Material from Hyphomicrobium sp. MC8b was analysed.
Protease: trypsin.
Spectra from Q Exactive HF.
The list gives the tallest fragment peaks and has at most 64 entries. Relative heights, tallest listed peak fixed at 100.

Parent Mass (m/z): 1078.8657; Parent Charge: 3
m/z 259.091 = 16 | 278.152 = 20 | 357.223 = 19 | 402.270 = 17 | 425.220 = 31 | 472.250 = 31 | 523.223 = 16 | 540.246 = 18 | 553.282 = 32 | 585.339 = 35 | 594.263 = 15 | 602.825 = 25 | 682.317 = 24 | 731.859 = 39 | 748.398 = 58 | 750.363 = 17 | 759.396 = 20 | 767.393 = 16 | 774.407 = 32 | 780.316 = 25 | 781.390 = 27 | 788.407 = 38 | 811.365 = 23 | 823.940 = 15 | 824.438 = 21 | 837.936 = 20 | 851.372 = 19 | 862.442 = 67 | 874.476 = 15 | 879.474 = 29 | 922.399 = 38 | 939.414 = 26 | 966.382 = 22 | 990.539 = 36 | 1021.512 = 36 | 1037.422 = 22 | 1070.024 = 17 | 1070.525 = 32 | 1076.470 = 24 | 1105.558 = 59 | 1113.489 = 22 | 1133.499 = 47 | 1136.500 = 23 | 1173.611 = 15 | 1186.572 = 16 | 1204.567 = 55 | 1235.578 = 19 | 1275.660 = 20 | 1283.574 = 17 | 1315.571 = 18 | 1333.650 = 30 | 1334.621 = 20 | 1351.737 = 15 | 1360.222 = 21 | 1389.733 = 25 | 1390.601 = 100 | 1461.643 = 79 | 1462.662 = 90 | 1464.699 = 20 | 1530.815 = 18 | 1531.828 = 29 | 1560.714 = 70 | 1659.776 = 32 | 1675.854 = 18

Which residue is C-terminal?
K, that is, lysine.

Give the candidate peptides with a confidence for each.
SIRDLYNKDVEEIVVAGEAGHQEAADFMK
Reliability: secure, 99%

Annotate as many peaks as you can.
278.15 is y2; 425.22 is y3; 540.25 is y4; 682.32 is y6; 811.37 is y7; 939.41 is y8; 1076.47 is y9; 1133.50 is y10; 1390.60 is y13; 1461.64 is y14; 1560.71 is y15; 1659.78 is y16; 357.22 is b3; 472.25 is b4; 585.34 is b5; 748.40 is b6; 862.44 is b7; 990.54 is b8; 1105.56 is b9; 553.28 is b9 2+; 602.83 is b10 2+; 1333.65 is b11; 731.86 is b12 2+; 788.41 is b13 2+; 837.94 is b14 2+; 523.22 is y4-NH3; 594.26 is y5-NH3; 922.40 is y8-NH3; 1315.57 is y12-H2O; 1235.58 is y23-NH3 2+; 259.09 is internal-EE

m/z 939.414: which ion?
The signal at m/z 939.414 corresponds to y8, namely the last 8 residues (QEAADFMK), charge 1+.

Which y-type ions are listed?
y2, y3, y4, y6, y7, y8, y9, y10, y13, y14, y15 and y16.

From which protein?
Ribonuclease E (rne, A0A1I7NJH2, Hyphomicrobium facile), residues 429 to 457; it is shared, with other genes numbering 1.

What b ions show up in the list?
b3, b4, b5, b6, b7, b8, b9, b10, b11, b12, b13 and b14.